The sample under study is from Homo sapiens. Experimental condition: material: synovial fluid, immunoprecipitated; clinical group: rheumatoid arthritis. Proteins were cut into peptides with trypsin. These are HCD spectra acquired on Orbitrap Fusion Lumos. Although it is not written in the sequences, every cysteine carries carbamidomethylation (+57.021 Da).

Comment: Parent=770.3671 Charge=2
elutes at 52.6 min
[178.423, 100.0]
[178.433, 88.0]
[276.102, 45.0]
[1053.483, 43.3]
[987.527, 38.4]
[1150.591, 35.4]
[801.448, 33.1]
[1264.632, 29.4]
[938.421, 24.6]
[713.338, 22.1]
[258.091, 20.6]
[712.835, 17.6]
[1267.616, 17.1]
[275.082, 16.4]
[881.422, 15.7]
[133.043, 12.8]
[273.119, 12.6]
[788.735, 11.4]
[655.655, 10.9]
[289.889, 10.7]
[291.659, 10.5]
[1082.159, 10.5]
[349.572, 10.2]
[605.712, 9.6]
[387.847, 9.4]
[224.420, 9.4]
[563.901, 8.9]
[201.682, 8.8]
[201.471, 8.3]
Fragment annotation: y2 (276.102), y8 (1053.483), b9 (987.527), b10 (1150.591), b8 (801.448), b11 (1264.632), b12++ M+1 (713.338), y2-H2O (258.091), b12++ (712.835), y10 (1267.616), immonium C(cam) (133.043), b3 (273.119)
Matches: {"SGQTLSKVWYNCP": "99%"}
Mods: only the fixed ones
Explained intensity: 47%
Backbone bonds with an ion: 7 of 12
Source protein: Proteoglycan 4 (PRG4, Q92954)
Residues: 1392-1404
Species: Homo sapiens
Measured neutral mass: 1538.720 Da
Order not shown by the fragments: S1-Q3, T4-L5, S6-V8